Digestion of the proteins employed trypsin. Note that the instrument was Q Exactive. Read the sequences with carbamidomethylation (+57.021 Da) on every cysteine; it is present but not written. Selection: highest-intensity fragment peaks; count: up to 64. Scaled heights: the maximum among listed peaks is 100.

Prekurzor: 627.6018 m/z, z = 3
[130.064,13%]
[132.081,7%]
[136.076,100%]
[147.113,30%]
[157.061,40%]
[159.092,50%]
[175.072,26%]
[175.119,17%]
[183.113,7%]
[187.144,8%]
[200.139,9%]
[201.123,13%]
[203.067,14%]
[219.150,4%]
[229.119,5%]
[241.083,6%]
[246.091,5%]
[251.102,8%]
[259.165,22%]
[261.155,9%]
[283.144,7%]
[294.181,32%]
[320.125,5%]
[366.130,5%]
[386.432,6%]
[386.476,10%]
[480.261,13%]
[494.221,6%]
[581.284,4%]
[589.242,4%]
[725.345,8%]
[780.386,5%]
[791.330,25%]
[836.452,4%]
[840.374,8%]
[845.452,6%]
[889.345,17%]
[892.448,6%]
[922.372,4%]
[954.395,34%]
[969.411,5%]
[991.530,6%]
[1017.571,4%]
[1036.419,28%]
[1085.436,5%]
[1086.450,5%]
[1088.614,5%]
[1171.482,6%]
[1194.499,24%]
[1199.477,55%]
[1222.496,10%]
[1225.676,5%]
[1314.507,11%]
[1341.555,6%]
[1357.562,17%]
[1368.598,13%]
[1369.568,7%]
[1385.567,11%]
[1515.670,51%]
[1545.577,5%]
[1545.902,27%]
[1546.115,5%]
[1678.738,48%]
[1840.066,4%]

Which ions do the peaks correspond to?
immonium Y = 136.076, y1 = 147.113, immonium W = 159.092, a2 = 175.072, b2 = 203.067, int(MN) = 246.091, y2 = 294.181, b3 = 366.130, y3 = 480.261, int(YFNR) = 581.284, y5 = 725.345, y6 = 840.374, y7 = 969.411, y10 = 1368.598, y11 = 1515.670, y12 = 1678.738

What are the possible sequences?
{"SDYFNREEDMNWFK": "confident"}

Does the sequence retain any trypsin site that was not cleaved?
It contains 1, located after R6.

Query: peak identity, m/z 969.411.
m/z 969.411 is labelled y7, which refers to the last 7 residues (EDMNWFK), charge 1+.